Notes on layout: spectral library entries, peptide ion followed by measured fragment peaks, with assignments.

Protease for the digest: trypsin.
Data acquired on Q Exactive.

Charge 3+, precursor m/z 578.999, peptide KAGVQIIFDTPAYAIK
120.079[43] <b3-H2O 2+>
129.102[17] <y1-H2O>
130.086[5] <y1-NH3>
136.076[9] <imm Y>
147.113[10] <y1>
169.097[9] <int(PA)>
185.129[6] <int(AI)>
199.180[4]
215.140[7]
228.135[8] <int(VQ)>
235.108[9] <int(AY)>
242.150[5] <int(QI)>
242.648[4] <b5 2+>
263.103[12] <int(FD)>
285.156[9] <int(GVQ)>
288.203[9]
298.213[5]
306.146[5] <int(AYA)>
331.235[7] <y3>
331.697[10] <y6 2+>
332.161[15] <int(PAY)>
356.193[9] <int(AGVQ)>
356.231[7] <b4>
368.193[7]
373.258[6]
375.203[6]
390.527[4]
390.554[4]
398.240[10] <int(GVQI)>
403.197[40] <int(PAYA)>
466.279[5] <b5-H2O>
467.262[11] <b5-NH3>
469.278[7]
481.279[4]
484.288[36] <b5>
488.289[3]
494.299[18] <y4>
502.334[4]
514.231[3]
516.285[8] <int(PAYAI)>
552.353[6]
565.338[8] <y5>
569.376[24] <a6>
597.372[100] <b6>
601.262[9]
619.277[6]
646.355[7]
662.387[63] <y6>
682.461[4] <a7>
693.429[8] <b7-NH3>
710.457[34] <b7>
727.447[9]
747.400[15]
763.436[26] <y7>
790.485[8]
860.473[12]
878.460[22] <y8>
972.547[7] <b9>
973.562[8]
1007.520[11] <y9-H2O>
1025.531[45] <y9>
1244.698[16]
1562.105[8]
1562.318[7]
P(correct): 99%

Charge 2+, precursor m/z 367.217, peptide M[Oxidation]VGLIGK
56.050[27]
72.082[15] <imm V>
74.061[54]
84.081[43] <imm K-NH3>
86.097[79] <imm L/I>
88.040[5]
101.072[12]
104.053[6] <imm M>
110.071[6]
110.097[4]
120.081[32]
127.087[4]
129.066[4]
129.103[44] <y1-H2O>
130.086[19] <y1-NH3>
139.124[31]
141.102[6]
147.113[26] <y1>
155.118[23]
170.060[5]
171.113[4]
175.119[17]
183.113[10] <b2-CH4SO>
185.092[5]
186.124[10] <y2-H2O>
199.275[8]
201.123[42]
203.121[9]
204.134[52] <y2>
219.116[46] <a2>
229.118[5]
231.116[4]
240.134[8] <b3-CH4SO>
247.111[7] <b2>
258.145[14]
262.151[7]
270.181[5] <int(VGL)>
276.155[8]
280.166[24]
291.167[6]
304.133[8] <b3>
313.187[8]
317.218[20] <y3>
322.188[5]
324.690[7]
327.203[6]
353.218[6] <b4-CH4SO>
375.225[8]
393.249[8]
430.303[5] <y4>
435.273[5]
438.236[11]
450.272[9]
468.283[5]
473.283[3]
487.324[32] <y5>
497.310[5]
506.264[14]
546.308[3]
551.320[8]
586.392[6] <y6>
596.378[100]
606.337[6]
669.428[33]
P(correct): 99%

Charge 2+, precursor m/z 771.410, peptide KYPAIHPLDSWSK
110.071[10] <imm H>
129.103[40] <y1-H2O>
130.087[4] <y1-NH3>
136.076[4] <imm Y>
141.102[1] <int(PA-CO)>
147.113[5] <y1>
159.092[2] <imm W>
169.097[11] <int(PA)>
234.145[7] <y2>
247.145[6]
251.151[2] <int(IH)>
274.155[4] <b2-H2O>
282.181[10] <int(PAI)>
292.166[5] <b2>
326.172[5] <int(PLD)>
332.161[2] <int(YPA)>
350.183[5]
391.245[6]
396.346[3]
413.205[2] <int(PLDS)>
419.241[13] <int(PAIH)>
420.221[2] <y3>
463.232[3] <int(HPLD)>
469.230[1]
507.258[9] <y4>
545.347[3]
554.311[1]
556.315[1] <b5-NH3>
571.289[1]
582.304[2]
604.276[1] <y5-H2O>
616.824[2] <y11-H2O 2+>
622.285[2] <y5>
626.331[1]
629.375[2] <int(PAIHPL)>
668.303[1]
682.404[1] <a6>
696.241[1]
707.363[3] <y12 2+>
710.401[7] <b6>
725.413[1]
735.367[6] <y6>
744.404[10]
752.428[1]
776.393[2]
805.364[2]
813.433[2]
814.418[2] <y7-H2O>
823.374[1]
831.441[2]
832.421[100] <y7>
872.002[1]
877.584[2]
945.471[2]
951.466[12] <y8-H2O>
969.480[33] <y8>
989.523[2]
1017.513[5]
1082.565[4] <y9>
1105.553[2]
1153.601[6] <y10>
1232.639[2] <y11-H2O>
1250.651[93] <y11>
1585.368[4]
P(correct): 99%

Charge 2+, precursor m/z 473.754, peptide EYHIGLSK
70.066[8]
72.081[6]
74.061[2]
84.045[3] <imm E-H2O>
84.082[20] <imm K-NH3>
86.097[13] <imm L/I>
101.108[2] <imm K>
102.055[4] <a1>
104.053[4]
110.072[25] <imm H>
129.103[21] <y1-H2O>
130.087[15] <y1-NH3>
136.076[9] <imm Y>
143.118[1] <int(IG-CO)>
145.097[2]
147.113[20] <y1>
155.082[3]
169.134[1]
171.113[2] <int(IG)>
173.092[5]
175.119[4]
199.108[2]
199.596[2]
203.122[2]
204.134[8]
216.098[2]
216.134[6] <y2-H2O>
223.156[5] <int(HI-CO)>
234.145[14] <y2>
247.108[7]
251.150[5] <int(HI)>
265.118[13] <a2>
283.176[6]
301.132[3] <int(YH)>
301.187[100]
308.172[2] <int(HIG)>
347.230[2] <y3>
371.229[2] <int(IGLS)>
372.225[3]
384.166[6]
386.240[1] <y4-H2O>
393.261[3]
404.251[18] <y4>
412.162[23] <b3-H2O>
421.256[3] <int(HIGL)>
430.172[11] <b3>
484.250[4]
497.250[3]
499.323[1] <y5-H2O>
508.288[2]
517.335[14] <y5>
525.247[3] <b4-H2O>
582.267[10] <b5-H2O>
600.278[3] <b5>
617.290[2]
654.394[30] <y6>
667.354[2]
695.348[2] <b6-H2O>
716.403[3]
730.376[2]
744.428[2]
817.455[4] <y7>
928.489[8]
971.508[2]
P(correct): 99%